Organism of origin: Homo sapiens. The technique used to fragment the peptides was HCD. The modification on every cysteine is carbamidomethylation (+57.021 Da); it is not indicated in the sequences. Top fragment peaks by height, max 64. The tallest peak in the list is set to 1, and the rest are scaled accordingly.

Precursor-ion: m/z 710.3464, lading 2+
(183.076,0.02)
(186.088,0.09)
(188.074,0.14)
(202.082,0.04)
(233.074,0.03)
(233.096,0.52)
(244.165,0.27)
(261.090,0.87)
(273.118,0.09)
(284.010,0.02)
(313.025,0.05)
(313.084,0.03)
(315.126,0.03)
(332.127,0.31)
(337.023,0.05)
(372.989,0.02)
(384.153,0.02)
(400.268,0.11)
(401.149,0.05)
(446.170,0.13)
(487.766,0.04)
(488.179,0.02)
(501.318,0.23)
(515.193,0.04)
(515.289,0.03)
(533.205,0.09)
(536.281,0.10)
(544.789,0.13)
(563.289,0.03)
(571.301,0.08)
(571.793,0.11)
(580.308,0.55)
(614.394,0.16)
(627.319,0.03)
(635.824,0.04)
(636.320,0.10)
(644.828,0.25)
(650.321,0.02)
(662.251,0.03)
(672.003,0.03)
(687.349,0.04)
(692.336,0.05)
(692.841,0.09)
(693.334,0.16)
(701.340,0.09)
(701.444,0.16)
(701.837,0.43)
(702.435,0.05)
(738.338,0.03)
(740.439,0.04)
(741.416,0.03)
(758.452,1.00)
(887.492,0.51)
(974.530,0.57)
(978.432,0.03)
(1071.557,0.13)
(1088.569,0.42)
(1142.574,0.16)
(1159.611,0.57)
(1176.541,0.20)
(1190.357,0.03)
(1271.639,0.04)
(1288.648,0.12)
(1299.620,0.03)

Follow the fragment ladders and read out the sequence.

With m/z 710.3464 and charge 2+, the precursor has a neutral mass of 1418.678 Da.

The y-ion series, read from the C-terminus, with a start of 19.018 (water plus a proton):
y2 244.165: +225.147 = a gap consistent with K + P
y3 400.268: +156.103 = R
y4 501.318: +101.050 = T
y5 614.394: +113.076 = L/I
y7 758.452: +144.058 = a gap consistent with G + S
y8 887.492: +129.040 = E
y9 974.530: +87.038 = S
y10 1088.569: +114.039 = N
y11 1159.611: +71.042 = A
y12 1288.648: +129.037 = E
MH+ exceeds the last y ion by 131.04, corresponding to M

With a proton (1.007) as the starting point, the b ladder from the N-terminus reads:
b2 261.090: +260.083 = a gap consistent with E + M
b3 332.127: +71.037 = A
b4 446.170: +114.043 = N
b5 533.205: +87.035 = S
b6 662.251: +129.046 = E
b ion 1176.541: +514.290 = an unresolved gap
Mass difference, last b ion to MH+ minus H2O: 225.13 = a gap consistent with K + P

That gives MEANSE[144.058]LTR[225.147]; these steps do not settle the rest. L is written for L/I.

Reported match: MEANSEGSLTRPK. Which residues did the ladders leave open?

The gap of 144.058 is GS, calculated 144.053.
The gap of 225.147 is PK, calculated 225.148.
Peptide mass: 1418.682 Da (calculated).

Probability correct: 99%
Ion assignments:
mz,ion
244.165,y2 +PK
400.268,y3 +R
501.318,y4 +T
614.394,y5 +L
758.452,y7 +GS
887.492,y8 +E
974.530,y9 +S
487.766,y9^2
1088.569,y10 +N
544.789,y10^2
1159.611,y11 +A
580.308,y11^2
1288.648,y12 +E
644.828,y12^2
261.090,b2 +ME
332.127,b3 +A
446.170,b4 +N
533.205,b5 +S
662.251,b6 +E
1176.541,b11
740.439,y7-18
741.416,y7-17
1071.557,y10-17
536.281,y10-17^2
1142.574,y11-17
571.301,y11-18^2
571.793,y11-17^2
1271.639,y12-17
635.824,y12-18^2
636.320,y12-17^2
515.193,b5-18
233.096,a2
701.340,p-18^2
701.837,p-17^2
186.088,int AN
202.082,int NS
273.118,int ANS